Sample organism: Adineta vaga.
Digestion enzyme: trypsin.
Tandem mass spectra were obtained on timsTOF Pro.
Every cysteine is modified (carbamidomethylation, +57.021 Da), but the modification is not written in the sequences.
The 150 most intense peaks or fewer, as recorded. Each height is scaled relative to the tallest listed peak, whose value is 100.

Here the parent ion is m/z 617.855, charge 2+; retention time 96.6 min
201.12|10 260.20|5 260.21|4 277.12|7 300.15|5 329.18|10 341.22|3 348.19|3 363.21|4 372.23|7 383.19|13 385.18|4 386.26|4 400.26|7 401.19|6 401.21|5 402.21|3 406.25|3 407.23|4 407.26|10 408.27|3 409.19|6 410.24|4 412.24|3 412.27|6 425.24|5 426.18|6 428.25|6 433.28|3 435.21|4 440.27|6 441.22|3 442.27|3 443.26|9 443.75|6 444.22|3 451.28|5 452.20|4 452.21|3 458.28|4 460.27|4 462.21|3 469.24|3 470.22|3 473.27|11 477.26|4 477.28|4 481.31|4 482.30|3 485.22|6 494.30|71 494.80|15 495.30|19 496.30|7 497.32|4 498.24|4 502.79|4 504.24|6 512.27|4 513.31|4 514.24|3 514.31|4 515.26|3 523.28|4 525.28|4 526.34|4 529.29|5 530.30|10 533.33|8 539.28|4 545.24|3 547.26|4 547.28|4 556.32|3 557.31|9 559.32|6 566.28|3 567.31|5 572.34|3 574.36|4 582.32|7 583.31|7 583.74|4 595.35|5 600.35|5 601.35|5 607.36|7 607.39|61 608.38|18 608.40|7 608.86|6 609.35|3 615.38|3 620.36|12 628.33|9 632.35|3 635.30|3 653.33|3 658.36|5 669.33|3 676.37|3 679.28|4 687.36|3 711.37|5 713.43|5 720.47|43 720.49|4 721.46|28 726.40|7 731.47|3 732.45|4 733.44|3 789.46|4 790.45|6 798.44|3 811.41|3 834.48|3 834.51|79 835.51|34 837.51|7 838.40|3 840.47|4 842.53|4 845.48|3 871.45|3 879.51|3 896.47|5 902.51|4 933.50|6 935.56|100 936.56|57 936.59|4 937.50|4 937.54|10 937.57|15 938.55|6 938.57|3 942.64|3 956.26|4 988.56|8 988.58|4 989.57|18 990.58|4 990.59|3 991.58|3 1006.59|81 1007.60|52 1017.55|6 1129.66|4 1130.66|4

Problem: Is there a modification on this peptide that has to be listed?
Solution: No modifications to list.

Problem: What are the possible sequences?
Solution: DLATNLLSFLK
Match probability: 99%

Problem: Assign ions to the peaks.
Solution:
m/z 260.20: y2 +LK
m/z 407.26: y3 +F
m/z 494.30: y4 +S
m/z 607.39: y5 +L
m/z 720.47: y6 +L
m/z 834.51: y7 +N
m/z 935.56: y8 +T
m/z 1006.59: y9 +A
m/z 300.15: b3 +DLA
m/z 401.21: b4 +T
m/z 628.33: b6 +NL
m/z 477.28: y4-NH3
m/z 988.58: y9-H2O
m/z 989.57: y9-NH3
m/z 383.19: b4-H2O
m/z 811.41: b8-NH3
m/z 201.12: a2
m/z 608.86: prec-H2O^2
m/z 609.35: prec-NH3^2
m/z 341.22: NLL internal
m/z 348.19: LSF internal
m/z 428.25: NLLS internal
m/z 442.27: TNLL internal
m/z 495.30: y4 M+1
m/z 496.30: y4 M+2
m/z 835.51: y7 M+1
m/z 936.56: y8 M+1
m/z 990.58: y9-NH3 M+1
m/z 991.58: y9-NH3 M+2
m/z 1007.60: y9 M+1

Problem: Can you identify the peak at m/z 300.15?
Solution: The annotation at m/z 300.15 is b3, which stands for the first 3 residues (DLA), charge 1+.

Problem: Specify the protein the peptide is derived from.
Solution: Calcineurin-like phosphoesterase domain-containing protein (XAT740_LOCUS6084, A0A813X424, Adineta ricciae), residues 327 to 337 (other genes whose proteins hold it: 17).

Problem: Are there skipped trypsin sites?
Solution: No.